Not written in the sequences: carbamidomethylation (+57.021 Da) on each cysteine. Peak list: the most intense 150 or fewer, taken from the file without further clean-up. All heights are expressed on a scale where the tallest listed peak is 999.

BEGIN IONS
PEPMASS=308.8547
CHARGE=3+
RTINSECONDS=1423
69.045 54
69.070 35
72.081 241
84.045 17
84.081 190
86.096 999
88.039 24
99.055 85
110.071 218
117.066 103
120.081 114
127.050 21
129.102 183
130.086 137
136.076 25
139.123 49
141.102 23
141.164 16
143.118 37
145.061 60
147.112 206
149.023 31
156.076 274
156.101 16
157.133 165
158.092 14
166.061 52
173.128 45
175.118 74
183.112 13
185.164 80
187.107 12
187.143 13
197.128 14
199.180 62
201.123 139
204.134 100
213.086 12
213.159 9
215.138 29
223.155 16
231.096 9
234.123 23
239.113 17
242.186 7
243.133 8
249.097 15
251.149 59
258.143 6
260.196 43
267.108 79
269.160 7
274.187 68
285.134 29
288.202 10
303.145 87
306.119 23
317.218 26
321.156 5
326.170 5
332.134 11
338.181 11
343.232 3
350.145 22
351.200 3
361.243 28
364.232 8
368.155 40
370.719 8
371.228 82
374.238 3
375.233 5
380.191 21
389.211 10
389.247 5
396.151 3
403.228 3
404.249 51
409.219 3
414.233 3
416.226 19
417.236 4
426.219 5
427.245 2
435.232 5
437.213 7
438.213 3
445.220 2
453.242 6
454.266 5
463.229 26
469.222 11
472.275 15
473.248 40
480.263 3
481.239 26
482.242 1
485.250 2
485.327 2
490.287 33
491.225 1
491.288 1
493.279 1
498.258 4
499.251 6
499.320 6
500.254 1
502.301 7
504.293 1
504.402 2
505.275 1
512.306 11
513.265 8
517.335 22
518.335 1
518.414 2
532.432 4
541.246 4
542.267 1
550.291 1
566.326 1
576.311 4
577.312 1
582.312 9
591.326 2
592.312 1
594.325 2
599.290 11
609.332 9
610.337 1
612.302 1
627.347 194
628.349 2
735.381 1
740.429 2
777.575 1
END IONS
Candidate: AIIHETLK, probability 0.99
Formula: C42H73N11O12
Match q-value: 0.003
From protein: Tetraspanin (A0A3Q0KGQ8)
Position in protein: 89-96
Taxon: Schistosoma mansoni
Matched peaks: imm E-H2O 84.05, imm K-NH3 84.08, imm L/I 86.10, imm H 110.07, y1-H2O 129.10, y1-NH3 130.09, y1 147.11, a2 157.13, y2-H2O 242.19, y2 260.20, y3-H2O 343.23, internal HET-H2O 350.15, y3 361.24, internal IIH 364.23, internal HET 368.16, y6++ 370.72, internal IHE 380.19, y4-H2O 472.28, internal IHET 481.24, internal IHET iso1 482.24, y4 490.29, y4 iso1 491.29, internal IIHE 493.28, y5-H2O 609.33, y5-H2O iso1 610.34, y5 627.35, y5 iso1 628.35, y6 740.43

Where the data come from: The analysed material came from Schistosoma mansoni. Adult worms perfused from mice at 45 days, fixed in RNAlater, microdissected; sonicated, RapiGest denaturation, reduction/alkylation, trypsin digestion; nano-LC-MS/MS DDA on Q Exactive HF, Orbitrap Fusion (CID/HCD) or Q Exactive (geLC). Conditions of this sample: material: male head; time: adult, 45 days after mouse infection; sex: male. The proteins underwent trypsin digestion.